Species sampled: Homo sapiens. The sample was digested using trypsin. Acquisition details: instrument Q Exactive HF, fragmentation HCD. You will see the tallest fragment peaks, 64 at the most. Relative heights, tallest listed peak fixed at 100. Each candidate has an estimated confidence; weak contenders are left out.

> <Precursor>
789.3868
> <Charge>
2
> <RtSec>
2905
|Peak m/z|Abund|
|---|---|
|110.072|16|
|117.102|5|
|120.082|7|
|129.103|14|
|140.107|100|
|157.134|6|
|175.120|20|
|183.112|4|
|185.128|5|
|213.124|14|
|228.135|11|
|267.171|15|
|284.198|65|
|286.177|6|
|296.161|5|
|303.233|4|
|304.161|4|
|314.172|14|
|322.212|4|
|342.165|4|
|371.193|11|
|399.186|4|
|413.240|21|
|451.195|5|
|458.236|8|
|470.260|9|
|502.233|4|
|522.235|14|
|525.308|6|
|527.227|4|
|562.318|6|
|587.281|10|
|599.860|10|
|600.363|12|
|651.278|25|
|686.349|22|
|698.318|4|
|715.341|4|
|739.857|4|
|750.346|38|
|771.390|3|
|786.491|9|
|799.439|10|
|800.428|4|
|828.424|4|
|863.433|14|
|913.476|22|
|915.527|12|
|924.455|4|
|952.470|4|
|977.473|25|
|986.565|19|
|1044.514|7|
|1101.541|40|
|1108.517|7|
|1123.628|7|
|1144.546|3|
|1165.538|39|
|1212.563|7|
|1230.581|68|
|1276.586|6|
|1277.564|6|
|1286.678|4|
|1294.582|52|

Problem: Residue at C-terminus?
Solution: It is arginine (R).

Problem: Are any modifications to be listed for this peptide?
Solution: Yes, it has propionylation on K2 and oxidation on M11.

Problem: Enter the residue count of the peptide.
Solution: 13 amino acid residues.

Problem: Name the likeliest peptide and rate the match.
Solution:
1) VK[+56.0262]EGMNIVEAM[+15.9949]ER [0.90]

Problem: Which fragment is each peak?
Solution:
- y1 +R, 175.12
- y2 +E, 304.16
- y3 +M[+15.9949], 451.20
- y4 +A, 522.24
- y5 +E, 651.28
- y6 +V, 750.35
- y7 +I, 863.43
- y8 +N, 977.47
- y9 +M, 1108.52
- y10 +G, 1165.54
- y11 +E, 1294.58
- y12^2+ +K[+56.0262], 739.86
- b2 +VK[+56.0262], 284.20
- b3 +E, 413.24
- b4 +G, 470.26
- b6 +MN, 715.34
- b7 +I, 828.42
- y4-CH4SO, 458.24
- y5-CH4SO, 587.28
- y6-CH4SO, 686.35
- y8-CH4SO, 913.48
- y9-CH4SO, 1044.51
- y10-CH4SO, 1101.54
- y11-CH4SO, 1230.58
- y11-NH3, 1277.56
- b2-NH3, 267.17
- b6-NH3, 698.32
- internal NI, 228.14
- internal K[+56.0262]E-CO, 286.18
- internal K[+56.0262]E-H2O, 296.16
- internal K[+56.0262]E, 314.17
- internal K[+56.0262]EG, 371.19
- internal K[+56.0262]EGM, 502.23

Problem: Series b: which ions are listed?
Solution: b2, b3, b4, b6 and b7.

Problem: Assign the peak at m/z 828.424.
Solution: m/z 828.424 is labelled b7, which refers to the first 7 residues (VKEGMNI), charge 1+.

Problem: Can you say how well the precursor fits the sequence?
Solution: Calculated m/z 789.3867 implies an error of +0.1 ppm.

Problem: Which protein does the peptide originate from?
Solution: Peptidyl-prolyl cis-trans isomerase A (PPIA, P62937), residues 132 to 144.